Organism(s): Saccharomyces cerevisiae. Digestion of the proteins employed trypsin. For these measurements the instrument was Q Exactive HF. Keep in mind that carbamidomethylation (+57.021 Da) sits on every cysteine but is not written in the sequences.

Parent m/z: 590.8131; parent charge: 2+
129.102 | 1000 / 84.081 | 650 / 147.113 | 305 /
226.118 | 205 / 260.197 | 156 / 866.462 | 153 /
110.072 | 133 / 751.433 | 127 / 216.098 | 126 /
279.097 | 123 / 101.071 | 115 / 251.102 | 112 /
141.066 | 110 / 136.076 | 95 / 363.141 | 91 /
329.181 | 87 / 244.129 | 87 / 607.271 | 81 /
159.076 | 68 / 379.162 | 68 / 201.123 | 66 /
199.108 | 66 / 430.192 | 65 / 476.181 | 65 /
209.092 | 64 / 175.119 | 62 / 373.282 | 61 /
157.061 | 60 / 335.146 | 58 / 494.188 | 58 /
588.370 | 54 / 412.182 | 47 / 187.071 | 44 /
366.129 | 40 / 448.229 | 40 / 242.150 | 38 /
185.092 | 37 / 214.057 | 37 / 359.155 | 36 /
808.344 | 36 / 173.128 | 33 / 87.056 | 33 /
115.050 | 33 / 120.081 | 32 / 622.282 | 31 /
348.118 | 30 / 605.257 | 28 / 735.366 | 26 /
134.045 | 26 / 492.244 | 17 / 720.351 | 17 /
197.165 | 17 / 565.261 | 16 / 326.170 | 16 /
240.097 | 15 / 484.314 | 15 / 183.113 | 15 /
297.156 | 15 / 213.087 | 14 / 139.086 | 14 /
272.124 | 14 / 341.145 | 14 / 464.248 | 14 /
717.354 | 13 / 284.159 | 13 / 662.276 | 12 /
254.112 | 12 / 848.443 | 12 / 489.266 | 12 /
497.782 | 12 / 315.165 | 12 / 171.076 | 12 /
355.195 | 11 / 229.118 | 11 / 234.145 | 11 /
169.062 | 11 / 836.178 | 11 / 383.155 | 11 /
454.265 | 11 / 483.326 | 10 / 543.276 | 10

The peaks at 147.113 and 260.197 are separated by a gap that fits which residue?
Delta = 113.084; match: leucine or isoleucine (L/I) (residue mass 113.084).

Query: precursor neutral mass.
From (m/z − 1.00728) × 2 we get 1179.612 Da.

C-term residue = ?
K, that is, lysine.

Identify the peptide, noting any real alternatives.
ADKDYSQILK (confidence 0.99)

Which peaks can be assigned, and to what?
84.081 [K-NH3 immonium] | 101.071 [Q immonium] | 129.102 [y1-H2O] | 136.076 [Y immonium] | 147.113 [y1] | 159.076 [a2] | 169.062 [b2-H2O] | 187.071 [b2] | 260.197 [y2] | 297.156 [b3-H2O] | 315.165 [b3] | 329.181 [SQI internal] | 348.118 [DYS-H2O internal] | 359.155 [DKD internal] | 366.129 [DYS internal] | 373.282 [y3] | 379.162 [YSQ internal] | 412.182 [b4-H2O] | 430.192 [b4] | 483.326 [y4-H2O] | 484.314 [y4-NH3] | 489.266 [y8-NH3^2] | 492.244 [YSQI internal] | 494.188 [DYSQ internal] | 497.782 [y8^2] | 588.370 [y5] | 662.276 [b6-H2O] | 751.433 [y6] | 808.344 [b7] | 848.443 [y7-H2O] | 866.462 [y7]